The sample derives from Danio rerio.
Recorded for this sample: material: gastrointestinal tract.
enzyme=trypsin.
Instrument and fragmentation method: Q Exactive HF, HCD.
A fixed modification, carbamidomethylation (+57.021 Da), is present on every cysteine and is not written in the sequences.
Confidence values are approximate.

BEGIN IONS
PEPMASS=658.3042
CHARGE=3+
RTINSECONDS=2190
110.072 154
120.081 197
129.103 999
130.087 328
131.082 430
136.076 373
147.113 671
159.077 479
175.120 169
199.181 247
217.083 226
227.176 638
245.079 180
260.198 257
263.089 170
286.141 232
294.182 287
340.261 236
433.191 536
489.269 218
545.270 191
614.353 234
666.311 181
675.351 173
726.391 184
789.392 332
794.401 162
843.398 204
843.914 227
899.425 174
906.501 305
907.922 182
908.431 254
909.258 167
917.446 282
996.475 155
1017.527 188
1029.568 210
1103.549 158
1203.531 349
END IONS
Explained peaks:
| m/z | ion |
|---|---|
| 147.113 | y1 |
| 666.311 | y5 |
| 794.401 | y6 |
| 996.475 | y8 |
| 843.398 | y14++ |
| 907.922 | y15++ |
| 159.077 | b2 |
| 129.103 | y1-H2O |
| 130.087 | y1-NH3 |
| 908.431 | y7-NH3 |
| 131.082 | a2 |
| 120.081 | imm F |
Proposed peptide: SAETEKEMAAMKENFEK
Posterior probability: 90%
Precursor neutral mass: 1971.891 Da; Residues the ladder does not order: S1-A2, T4-A9, A10-M11, E13-E16